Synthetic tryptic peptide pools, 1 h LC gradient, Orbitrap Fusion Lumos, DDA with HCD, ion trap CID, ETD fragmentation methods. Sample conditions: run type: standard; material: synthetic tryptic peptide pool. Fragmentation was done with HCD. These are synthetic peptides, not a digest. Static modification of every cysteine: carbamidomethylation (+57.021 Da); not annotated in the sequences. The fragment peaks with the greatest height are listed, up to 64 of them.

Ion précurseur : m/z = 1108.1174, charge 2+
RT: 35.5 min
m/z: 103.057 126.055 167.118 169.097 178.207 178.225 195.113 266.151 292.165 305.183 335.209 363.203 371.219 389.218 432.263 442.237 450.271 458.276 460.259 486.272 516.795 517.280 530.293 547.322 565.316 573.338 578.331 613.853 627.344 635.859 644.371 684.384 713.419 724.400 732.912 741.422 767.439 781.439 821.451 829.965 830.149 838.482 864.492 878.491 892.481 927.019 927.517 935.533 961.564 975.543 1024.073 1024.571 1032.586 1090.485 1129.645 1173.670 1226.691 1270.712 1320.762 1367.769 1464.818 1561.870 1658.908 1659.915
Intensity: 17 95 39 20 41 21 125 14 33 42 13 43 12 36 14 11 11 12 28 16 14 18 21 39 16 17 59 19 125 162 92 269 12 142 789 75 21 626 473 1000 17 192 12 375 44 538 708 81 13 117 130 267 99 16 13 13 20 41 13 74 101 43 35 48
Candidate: PAPPPPPPPPPPLAAPPPPGASAK, confident, 99%
Molecular formula: C107H163N25O26 | Theoretical neutral mass: 2214.2201 Da | Bond coverage: 16 of 23 | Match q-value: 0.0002 | Measured neutral mass: 2214.220 Da | Residues the ladder does not order: P1-A2, P12-A14, P19-A21, S22-K24
Fragment matches:
167.12	internal PP-28
169.10	b2
195.11	internal PP
266.15	b3
292.17	internal PPP
305.18	y3
335.21	a4
363.20	b4
389.22	internal PPPP
432.26	a5
450.27	internal PPLAA
460.26	b5
486.27	internal PPPPP
517.28	internal PPPPGA
530.29	y6
547.32	internal PPPLAA
573.34	internal PPPPLA
578.33	y13-18^2
627.34	y7
635.86	y14^2
684.38	y15^2
724.40	y8
732.91	y16^2
781.44	y17^2
821.45	y9
829.97	y18^2
878.49	y19^2
892.48	y10
927.02	y20^2
927.52	b10-18
975.54	y21^2
1024.07	y22^2
1024.57	b11-18
1173.67	y13
1270.71	y14
1367.77	y15
1464.82	y16
1561.87	y17
1658.91	y18
1659.92	y18 13C